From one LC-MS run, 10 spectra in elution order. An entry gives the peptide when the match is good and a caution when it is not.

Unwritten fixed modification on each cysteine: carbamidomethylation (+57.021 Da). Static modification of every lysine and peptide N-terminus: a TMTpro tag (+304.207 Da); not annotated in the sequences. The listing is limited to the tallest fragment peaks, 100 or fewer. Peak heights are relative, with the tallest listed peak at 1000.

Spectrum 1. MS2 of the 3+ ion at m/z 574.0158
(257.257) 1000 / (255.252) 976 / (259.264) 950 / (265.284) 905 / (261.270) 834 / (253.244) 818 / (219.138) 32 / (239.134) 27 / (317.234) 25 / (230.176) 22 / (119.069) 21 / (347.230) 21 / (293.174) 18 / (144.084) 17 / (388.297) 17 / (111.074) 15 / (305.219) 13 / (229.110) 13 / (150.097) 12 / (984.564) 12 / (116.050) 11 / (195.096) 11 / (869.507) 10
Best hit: TKADASSK
Chance of being right: 60%
Identified fragments: no assignments

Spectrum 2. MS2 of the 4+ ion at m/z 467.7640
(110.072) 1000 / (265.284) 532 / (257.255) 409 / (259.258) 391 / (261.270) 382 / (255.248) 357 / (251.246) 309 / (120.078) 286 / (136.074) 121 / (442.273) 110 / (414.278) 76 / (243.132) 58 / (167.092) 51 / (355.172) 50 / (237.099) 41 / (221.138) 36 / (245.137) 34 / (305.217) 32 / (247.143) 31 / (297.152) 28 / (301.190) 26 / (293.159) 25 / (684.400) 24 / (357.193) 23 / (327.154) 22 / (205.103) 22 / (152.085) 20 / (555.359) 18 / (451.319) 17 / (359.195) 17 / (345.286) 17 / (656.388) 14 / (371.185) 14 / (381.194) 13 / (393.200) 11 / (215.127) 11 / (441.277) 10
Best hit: HLEFSHAQYK
Chance of being right: 90%
Formula: C74[13C]14H132N18[15N]4O22; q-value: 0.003
Identified fragments:
* 110.072 = immonium H
* 120.078 = immonium F
* 136.074 = immonium Y
* 305.217 = whole tag
* 414.278 = a1
* 442.273 = b1
* 451.319 = y1
* 555.359 = b2
* 684.400 = b3

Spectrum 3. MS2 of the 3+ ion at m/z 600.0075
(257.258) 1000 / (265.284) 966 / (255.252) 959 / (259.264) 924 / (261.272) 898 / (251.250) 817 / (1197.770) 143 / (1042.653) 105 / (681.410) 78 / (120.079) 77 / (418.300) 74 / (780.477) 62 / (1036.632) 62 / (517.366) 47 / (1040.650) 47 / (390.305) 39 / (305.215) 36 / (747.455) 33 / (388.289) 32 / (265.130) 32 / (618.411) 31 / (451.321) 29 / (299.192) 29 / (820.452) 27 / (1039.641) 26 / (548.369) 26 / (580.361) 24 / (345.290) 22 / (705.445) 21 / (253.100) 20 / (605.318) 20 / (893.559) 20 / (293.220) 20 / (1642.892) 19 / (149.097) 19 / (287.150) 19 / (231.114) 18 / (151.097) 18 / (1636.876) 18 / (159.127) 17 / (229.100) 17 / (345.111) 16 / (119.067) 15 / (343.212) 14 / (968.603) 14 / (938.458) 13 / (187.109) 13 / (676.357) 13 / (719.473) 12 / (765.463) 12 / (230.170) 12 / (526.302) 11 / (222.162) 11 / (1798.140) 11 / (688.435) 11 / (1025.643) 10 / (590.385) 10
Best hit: GDQAFDVGRPK
Chance of being right: 75%
Identified fragments:
* 120.079 = immonium F
* 305.215 = whole tag
* 451.321 = y1
* 548.369 = y2
* 605.318 = b3
* 676.357 = b4
* 938.458 = b6

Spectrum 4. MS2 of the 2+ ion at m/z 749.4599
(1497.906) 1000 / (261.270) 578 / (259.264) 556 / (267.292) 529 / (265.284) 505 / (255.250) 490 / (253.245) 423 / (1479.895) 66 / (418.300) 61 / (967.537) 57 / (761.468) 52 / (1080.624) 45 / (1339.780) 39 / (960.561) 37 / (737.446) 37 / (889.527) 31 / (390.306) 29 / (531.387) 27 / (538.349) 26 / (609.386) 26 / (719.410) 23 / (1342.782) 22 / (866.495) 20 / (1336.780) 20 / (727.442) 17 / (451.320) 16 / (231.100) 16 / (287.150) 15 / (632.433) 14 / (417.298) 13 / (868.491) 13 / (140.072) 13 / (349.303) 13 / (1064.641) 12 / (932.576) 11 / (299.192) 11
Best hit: LITEQASK
Chance of being right: 90%
Formula: C54[13C]14H118N12[15N]4O20; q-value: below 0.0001
Identified fragments:
* 390.306 = a1
* 418.300 = b1
* 451.320 = y1
* 531.387 = b2
* 538.349 = y2
* 609.386 = y3
* 632.433 = b3
* 737.446 = y4
* 761.468 = b4
* 866.495 = y5
* 889.527 = b5
* 932.576 = a6
* 960.561 = b6
* 967.537 = y6
* 1080.624 = y7
* 1497.906 = prec

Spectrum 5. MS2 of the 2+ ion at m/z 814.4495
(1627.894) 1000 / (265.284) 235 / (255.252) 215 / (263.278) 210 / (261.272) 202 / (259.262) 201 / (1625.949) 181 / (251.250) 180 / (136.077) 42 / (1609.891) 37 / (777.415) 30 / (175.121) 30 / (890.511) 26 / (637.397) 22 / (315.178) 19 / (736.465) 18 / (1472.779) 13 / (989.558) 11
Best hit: GLGSGTLYIAESR
Chance of being right: 60%
Identified fragments:
* 136.077 = immonium Y
* 175.121 = y1
* 890.511 = b7
* 1627.894 = prec

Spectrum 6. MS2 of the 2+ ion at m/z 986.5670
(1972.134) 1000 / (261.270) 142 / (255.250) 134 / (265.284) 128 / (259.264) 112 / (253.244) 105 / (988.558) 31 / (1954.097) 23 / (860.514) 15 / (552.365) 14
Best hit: QVQTVGFENITK
Chance of being right: 60%
Identified fragments:
* 552.365 = y2
* 860.514 = b5
* 1972.134 = prec

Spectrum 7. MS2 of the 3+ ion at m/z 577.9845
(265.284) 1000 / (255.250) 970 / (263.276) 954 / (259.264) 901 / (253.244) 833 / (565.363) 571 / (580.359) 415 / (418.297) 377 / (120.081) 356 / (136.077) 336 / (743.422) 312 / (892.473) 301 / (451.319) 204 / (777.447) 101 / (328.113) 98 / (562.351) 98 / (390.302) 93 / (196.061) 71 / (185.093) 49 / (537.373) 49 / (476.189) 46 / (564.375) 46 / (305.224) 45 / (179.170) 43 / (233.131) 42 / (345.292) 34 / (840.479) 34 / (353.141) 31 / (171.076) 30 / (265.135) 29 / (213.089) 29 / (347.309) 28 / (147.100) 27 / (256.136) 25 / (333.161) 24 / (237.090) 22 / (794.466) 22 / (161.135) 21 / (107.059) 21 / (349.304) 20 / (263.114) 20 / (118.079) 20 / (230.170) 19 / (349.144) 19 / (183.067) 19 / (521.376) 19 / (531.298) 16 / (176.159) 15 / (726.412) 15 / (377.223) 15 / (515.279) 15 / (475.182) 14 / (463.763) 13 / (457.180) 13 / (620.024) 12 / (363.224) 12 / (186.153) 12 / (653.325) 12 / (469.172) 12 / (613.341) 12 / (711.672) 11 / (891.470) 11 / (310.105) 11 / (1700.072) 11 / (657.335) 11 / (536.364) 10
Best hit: LFPDDPYEK
Chance of being right: 99%
Formula: C69[13C]14H124N12[15N]4O23; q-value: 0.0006
Identified fragments:
* 120.081 = immonium F
* 136.077 = immonium Y
* 328.113 = int. PDD
* 390.302 = a1
* 418.297 = b1
* 451.319 = y1
* 475.182 = int. FPDD
* 537.373 = a2
* 562.351 = y2-H2O
* 565.363 = b2
* 580.359 = y2
* 743.422 = y3
* 777.447 = b4
* 840.479 = y4
* 892.473 = b5

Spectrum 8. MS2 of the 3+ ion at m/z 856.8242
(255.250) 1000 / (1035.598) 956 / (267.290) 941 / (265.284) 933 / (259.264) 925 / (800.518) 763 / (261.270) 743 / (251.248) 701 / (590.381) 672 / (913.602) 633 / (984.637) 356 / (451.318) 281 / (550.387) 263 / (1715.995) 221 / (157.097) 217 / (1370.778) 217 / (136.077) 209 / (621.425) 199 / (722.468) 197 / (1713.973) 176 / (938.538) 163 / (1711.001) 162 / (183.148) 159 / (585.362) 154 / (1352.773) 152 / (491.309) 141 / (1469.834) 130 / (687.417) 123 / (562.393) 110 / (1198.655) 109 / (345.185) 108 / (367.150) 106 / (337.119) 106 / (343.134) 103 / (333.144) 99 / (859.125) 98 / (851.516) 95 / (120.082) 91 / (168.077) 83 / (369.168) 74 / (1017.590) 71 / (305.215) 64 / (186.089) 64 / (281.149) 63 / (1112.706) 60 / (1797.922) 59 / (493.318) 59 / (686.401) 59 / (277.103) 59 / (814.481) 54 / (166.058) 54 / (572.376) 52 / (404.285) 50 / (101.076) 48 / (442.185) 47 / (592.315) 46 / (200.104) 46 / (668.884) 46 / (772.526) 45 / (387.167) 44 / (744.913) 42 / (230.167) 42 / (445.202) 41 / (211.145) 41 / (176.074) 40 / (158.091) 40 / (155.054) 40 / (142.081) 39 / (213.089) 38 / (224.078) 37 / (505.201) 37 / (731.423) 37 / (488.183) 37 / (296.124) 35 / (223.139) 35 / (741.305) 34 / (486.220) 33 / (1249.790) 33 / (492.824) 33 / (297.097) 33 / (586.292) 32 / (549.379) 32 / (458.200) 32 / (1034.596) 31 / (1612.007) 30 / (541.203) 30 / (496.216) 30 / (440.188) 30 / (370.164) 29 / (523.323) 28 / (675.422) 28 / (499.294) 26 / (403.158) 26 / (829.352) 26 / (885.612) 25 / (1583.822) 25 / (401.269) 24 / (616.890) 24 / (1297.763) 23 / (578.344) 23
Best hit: VSVPLIAQGNSYPSETAVK
Chance of being right: 99%
Formula: C103[13C]14H192N24[15N]4O35; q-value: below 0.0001
Identified fragments:
* 136.077 = immonium Y
* 305.215 = whole tag
* 404.285 = b1
* 451.318 = y1
* 486.220 = int. PSETA
* 491.309 = b2
* 523.323 = int. PLIAQ
* 550.387 = y2
* 562.393 = a3
* 572.376 = b3-H2O
* 590.381 = b3
* 621.425 = y3
* 722.468 = y4
* 772.526 = a5
* 800.518 = b5
* 851.516 = y5
* 885.612 = a6
* 913.602 = b6
* 938.538 = y6
* 984.637 = b7
* 1017.590 = y7-H2O
* 1035.598 = y7
* 1112.706 = b8
* 1198.655 = y8
* 1352.773 = b11-H2O
* 1370.778 = b11

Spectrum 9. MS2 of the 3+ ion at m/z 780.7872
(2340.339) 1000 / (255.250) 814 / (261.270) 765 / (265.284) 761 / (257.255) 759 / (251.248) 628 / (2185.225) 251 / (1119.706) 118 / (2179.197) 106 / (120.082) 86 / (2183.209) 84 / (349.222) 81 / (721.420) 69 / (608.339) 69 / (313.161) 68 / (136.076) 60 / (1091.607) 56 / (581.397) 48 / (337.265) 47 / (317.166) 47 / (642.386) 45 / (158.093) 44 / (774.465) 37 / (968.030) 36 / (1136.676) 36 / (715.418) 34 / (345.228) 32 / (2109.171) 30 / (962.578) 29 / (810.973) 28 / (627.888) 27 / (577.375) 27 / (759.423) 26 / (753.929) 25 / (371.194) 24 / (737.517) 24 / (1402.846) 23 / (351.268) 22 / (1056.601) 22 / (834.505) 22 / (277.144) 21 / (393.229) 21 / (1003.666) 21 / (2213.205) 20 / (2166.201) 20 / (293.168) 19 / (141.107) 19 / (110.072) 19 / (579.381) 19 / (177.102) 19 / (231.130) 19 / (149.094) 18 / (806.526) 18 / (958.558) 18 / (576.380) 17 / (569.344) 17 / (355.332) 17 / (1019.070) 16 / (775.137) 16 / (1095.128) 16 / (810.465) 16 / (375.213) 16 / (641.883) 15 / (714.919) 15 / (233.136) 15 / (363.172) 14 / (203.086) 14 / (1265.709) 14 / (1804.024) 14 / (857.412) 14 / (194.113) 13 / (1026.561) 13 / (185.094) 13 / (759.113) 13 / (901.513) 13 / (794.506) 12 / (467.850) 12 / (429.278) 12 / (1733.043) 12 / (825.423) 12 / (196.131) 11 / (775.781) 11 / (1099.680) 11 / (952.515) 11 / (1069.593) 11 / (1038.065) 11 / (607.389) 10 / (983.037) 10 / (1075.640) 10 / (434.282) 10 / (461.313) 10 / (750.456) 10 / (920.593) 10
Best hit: TMAILQIESEKAELR
Chance of being right: 90%
Formula: C90[13C]14H180N22[15N]4O31S; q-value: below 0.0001
Identified fragments:
* 158.093 = y1-NH3
* 608.339 = b3
* 721.420 = b4
* 753.929 = y10++
* 810.465 = y11++
* 810.973 = y11++ M+1
* 834.505 = b5
* 920.593 = y5
* 962.578 = b6
* 968.030 = y14++
* 1075.640 = b7
* 1136.676 = y7
* 1265.709 = y8
* 1733.043 = y12
* 1804.024 = y13
* 2166.201 = b14
* 2340.339 = prec

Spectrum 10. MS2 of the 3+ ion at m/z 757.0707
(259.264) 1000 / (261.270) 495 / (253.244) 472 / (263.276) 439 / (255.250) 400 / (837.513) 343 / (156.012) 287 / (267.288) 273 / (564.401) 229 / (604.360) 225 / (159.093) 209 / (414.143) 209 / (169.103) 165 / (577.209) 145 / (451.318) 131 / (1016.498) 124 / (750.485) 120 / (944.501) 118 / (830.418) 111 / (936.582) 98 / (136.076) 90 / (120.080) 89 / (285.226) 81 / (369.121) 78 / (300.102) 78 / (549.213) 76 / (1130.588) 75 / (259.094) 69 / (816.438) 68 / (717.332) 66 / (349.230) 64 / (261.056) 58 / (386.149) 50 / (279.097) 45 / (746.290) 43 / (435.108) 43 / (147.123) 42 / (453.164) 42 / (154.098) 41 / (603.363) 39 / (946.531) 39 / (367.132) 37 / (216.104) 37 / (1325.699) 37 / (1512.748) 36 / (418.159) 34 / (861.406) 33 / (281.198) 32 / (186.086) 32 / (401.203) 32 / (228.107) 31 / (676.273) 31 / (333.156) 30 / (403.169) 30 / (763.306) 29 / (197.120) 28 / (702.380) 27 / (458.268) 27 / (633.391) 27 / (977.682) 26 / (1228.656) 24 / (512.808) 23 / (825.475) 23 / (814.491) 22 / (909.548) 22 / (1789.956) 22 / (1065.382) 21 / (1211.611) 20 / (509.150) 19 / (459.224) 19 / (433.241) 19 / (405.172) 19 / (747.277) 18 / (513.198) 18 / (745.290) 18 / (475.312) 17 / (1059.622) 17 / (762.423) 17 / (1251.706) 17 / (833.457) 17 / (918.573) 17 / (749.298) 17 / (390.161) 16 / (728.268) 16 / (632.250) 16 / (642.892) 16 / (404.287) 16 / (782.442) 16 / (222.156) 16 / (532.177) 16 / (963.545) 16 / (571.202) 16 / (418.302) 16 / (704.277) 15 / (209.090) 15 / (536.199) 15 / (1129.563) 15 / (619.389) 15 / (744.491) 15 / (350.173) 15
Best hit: IADPDQPVLWLDQMPAR
Chance of being right: 90%
Formula: C96[13C]7H162N24[15N]2O29S; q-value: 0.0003
Identified fragments:
* 159.093 = immonium W
* 418.302 = b1
* 604.360 = b3
* 717.332 = y6
* 816.438 = b5
* 830.418 = y7
* 944.501 = b6
* 1016.498 = y8
* 1211.611 = y10-NH3
* 1228.656 = y10
* 1325.699 = y11

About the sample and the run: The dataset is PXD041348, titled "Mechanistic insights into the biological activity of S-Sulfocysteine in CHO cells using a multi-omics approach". The specimen is from Cricetulus griseus. The study examines how S-sulfocysteine, a cysteine derivative used in feeds, is taken up and metabolized by antibody-producing CHO-K1 GS cells during a fed-batch process. Cells fed cysteine or S-sulfocysteine were sampled over culture days for metabolomics and TMT-based proteomics. These runs are high-pH fractions of one TMT-multiplexed day-10 proteome sample. The sample: run type: fraction series; strain: CHO-K1 GS; material: cells; extract: tryptic peptides, high pH reversed-phase fraction; fraction: fraction 3. For digestion, trypsin was used. Measured on timsTOF Pro.